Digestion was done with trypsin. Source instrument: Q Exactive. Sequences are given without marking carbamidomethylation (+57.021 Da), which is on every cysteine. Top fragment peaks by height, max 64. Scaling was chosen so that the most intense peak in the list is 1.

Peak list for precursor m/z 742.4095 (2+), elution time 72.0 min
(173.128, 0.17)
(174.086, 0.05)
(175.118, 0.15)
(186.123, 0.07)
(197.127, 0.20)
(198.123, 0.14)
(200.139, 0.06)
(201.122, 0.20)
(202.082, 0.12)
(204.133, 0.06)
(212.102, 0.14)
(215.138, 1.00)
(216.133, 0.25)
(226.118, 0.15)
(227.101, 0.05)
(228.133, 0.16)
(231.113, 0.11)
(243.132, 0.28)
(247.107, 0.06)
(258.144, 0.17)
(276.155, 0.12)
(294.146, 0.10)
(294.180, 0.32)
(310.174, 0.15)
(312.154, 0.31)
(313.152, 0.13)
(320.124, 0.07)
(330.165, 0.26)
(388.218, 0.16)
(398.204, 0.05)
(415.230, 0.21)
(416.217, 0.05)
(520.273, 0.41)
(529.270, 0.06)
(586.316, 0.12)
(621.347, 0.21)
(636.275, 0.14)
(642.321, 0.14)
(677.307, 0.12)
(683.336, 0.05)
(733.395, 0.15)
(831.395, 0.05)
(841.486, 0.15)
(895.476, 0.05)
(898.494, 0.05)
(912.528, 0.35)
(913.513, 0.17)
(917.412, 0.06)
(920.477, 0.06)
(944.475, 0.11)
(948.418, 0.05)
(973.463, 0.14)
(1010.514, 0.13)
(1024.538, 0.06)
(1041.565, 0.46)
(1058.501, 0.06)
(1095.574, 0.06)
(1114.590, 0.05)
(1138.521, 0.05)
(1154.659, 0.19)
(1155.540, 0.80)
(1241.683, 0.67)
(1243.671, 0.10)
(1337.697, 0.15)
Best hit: EISLEAVRPNVEK [near certain, 98%]
Mods: none
Elemental formula: C64H110N18O22
Calculated monoisotopic mass: 1482.8042 Da
Precursor mass error: +0.2 ppm
Explained intensity: 48%
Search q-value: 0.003
Fragment ions: 173.128 = int(IS-CO), 201.122 = int(IS), 212.102 = int(PN), 215.138 = a2, 243.132 = b2, 258.144 = y2-H2O, 276.155 = y2, 312.154 = b3-H2O, 330.165 = b3, 586.316 = y5, 621.347 = y11++, 733.395 = parent-H2O++, 841.486 = y7, 898.494 = b8, 912.528 = y8, 1024.538 = y9-NH3, 1041.565 = y9, 1154.659 = y10, 1241.683 = y11, 1337.697 = b12